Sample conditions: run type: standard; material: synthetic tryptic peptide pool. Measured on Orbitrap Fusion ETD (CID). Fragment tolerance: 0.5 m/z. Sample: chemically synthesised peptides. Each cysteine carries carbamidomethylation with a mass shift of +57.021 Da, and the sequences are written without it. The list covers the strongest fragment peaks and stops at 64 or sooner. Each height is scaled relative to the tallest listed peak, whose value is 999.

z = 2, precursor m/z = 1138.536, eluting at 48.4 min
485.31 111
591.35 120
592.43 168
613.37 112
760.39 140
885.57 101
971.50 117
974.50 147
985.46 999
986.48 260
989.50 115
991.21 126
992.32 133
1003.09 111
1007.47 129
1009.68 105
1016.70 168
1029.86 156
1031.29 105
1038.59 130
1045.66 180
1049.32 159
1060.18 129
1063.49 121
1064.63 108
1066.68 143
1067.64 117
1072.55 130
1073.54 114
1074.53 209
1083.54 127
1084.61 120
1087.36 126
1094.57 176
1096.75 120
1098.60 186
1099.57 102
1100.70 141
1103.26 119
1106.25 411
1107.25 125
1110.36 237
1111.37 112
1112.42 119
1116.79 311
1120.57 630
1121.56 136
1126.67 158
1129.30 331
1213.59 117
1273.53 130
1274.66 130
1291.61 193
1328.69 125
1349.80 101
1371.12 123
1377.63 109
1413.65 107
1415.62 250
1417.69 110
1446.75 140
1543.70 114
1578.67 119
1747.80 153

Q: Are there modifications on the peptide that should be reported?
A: The answer is no.

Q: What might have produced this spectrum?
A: QAESLGFQSDDLPQFQYFR (99%)

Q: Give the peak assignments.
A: 985.46 y7 | 1129.30 prec-H2O(2+) | 986.48 y7 isotope | 1415.62 y11 | 1074.53 y18(2+) | 1291.61 b12 | 1098.60 y8 | 1747.80 y14 | 974.50 y16(2+) | 760.39 y5 | 1273.53 b12-H2O | 1328.69 y10 | 1063.49 b10 | 1213.59 y9 | 1543.70 y12 | 613.37 y4 | 485.31 y3 | 1099.57 y8 isotope

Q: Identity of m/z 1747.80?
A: The identity of the m/z 1747.80 peak is y14: the last 14 residues (GFQSDDLPQFQYFR), charge 1+.